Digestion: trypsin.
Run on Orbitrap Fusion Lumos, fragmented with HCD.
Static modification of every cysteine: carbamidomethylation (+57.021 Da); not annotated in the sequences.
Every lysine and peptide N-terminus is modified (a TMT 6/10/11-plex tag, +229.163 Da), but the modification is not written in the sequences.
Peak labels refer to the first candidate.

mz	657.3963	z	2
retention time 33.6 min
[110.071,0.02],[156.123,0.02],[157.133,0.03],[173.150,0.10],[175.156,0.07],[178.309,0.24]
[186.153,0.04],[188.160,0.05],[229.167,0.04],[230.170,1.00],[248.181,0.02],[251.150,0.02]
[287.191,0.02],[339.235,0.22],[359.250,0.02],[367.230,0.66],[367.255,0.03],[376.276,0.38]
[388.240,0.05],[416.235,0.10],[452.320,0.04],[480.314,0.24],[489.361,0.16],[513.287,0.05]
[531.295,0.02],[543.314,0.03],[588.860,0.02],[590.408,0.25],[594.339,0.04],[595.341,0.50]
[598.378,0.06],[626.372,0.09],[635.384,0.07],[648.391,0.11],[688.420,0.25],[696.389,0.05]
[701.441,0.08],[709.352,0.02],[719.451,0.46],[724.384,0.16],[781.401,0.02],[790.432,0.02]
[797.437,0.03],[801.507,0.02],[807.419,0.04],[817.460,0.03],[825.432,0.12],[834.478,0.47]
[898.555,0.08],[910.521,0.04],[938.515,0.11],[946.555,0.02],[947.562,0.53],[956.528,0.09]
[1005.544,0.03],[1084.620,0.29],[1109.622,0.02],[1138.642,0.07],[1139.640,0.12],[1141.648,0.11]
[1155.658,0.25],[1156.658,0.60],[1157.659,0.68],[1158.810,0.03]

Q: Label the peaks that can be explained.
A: 376.276 = y1 +K | 489.361 = y2 +L | 590.408 = y3 +T | 719.451 = y4 +E | 834.478 = y5 +D | 947.562 = y6 +I | 367.230 = b1 +H | 480.314 = b2 +I | 595.341 = b3 +D | 724.384 = b4 +E | 825.432 = b5 +T | 938.515 = b6 +L | 359.250 = y1-NH3 | 701.441 = y4-H2O | 807.419 = b5-H2O | 339.235 = a1 | 452.320 = a2 | 696.389 = a4 | 797.437 = a5 | 910.521 = a6 | 648.391 = p-H2O++ | 110.071 = immonium H | 230.170 = cleaved tag

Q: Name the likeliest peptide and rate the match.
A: HIDETLK
Match probability: 99%

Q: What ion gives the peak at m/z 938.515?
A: What appears at m/z 938.515 is b6, namely the first 6 residues (HIDETL), charge 1+.

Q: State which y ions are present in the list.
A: y1, y2, y3, y4, y5 and y6.